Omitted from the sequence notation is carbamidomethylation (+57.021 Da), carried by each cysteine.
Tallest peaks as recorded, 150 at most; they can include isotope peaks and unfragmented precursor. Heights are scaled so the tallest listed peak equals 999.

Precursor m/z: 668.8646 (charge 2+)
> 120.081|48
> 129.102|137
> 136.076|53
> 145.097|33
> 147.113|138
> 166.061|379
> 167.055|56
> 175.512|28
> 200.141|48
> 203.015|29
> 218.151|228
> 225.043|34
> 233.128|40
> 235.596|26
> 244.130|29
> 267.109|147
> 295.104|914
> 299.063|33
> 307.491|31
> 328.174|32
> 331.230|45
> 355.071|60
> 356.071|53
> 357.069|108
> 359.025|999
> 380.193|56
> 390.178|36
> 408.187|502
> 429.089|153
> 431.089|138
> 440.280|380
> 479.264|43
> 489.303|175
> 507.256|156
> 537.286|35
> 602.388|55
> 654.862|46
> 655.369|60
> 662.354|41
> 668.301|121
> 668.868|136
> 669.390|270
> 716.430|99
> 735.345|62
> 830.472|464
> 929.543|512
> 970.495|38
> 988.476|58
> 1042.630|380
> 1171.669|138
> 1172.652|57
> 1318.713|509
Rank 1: [Formyl]-HELVNNLGTIAK
Chance of being right: 90%
Not ruled out: none found
Cleavages seen: 9 of 11; Neutral mass: 1335.715 Da; Stretches of unproven order: G8-I10
Annotation: 129.102 is y1-H2O, 147.113 is y1, 166.061 is b1, 200.141 is y2-H2O, 218.151 is y2, 267.109 is a2, 295.104 is b2, 380.193 is a3, 390.178 is b3-H2O, 408.187 is b3, 479.264 is a4, 489.303 is y5, 507.256 is b4, 602.388 is y6, 668.868 is precursor^2+, 716.430 is y7, 735.345 is b6, 830.472 is y8, 929.543 is y9, 988.476 is b9-H2O, 1042.630 is y10, 1171.669 is y11

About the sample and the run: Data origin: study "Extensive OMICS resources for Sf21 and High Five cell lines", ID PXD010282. Species in the dataset: Spodoptera frugiperda and Trichoplusia ni. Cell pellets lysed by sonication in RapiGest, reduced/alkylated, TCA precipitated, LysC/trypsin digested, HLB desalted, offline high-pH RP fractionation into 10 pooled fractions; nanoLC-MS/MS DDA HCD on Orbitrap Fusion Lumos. Conditions of this sample: strain: High Five; material: cells; extract: tryptic peptides, high pH reversed-phase prefractionated; method: MaxQuant Andromeda peak list, HCD FTMS. Protease for the digest: trypsin. The peak lists were processed by MaxQuant, which moves fragments of known charge to their 1+ m/z.